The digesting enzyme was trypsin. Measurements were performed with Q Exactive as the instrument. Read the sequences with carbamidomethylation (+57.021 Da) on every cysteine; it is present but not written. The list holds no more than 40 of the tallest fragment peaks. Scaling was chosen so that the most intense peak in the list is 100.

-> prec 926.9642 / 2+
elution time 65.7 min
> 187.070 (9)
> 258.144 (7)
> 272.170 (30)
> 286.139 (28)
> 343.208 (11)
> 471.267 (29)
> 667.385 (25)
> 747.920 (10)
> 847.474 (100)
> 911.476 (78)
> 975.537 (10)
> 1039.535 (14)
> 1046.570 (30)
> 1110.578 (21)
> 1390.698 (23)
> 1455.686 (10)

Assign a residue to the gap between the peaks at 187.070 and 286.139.
The peaks are 99.069 apart, matching valine (V) with residue mass 99.068.

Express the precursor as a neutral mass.
1851.914 Da, found by subtracting 1.00728 from the m/z and multiplying the difference by 2.

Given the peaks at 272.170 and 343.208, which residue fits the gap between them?
The gap equals 71.038 and corresponds to alanine (A), which has a residue mass of 71.037.

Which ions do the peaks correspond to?
y2 = 272.170, y3 = 343.208, y5 = 471.267, y7 = 667.385, y9 = 911.476, y10 = 1039.535, y11 = 1110.578, b2 = 187.070, b3 = 286.139, y9-64 = 847.474, y10-64 = 975.537, y11-64 = 1046.570, y14-64 = 1390.698, a3 = 258.144

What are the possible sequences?
GEVLSEQAQPM(+15.99)PVGAAPR [0.98]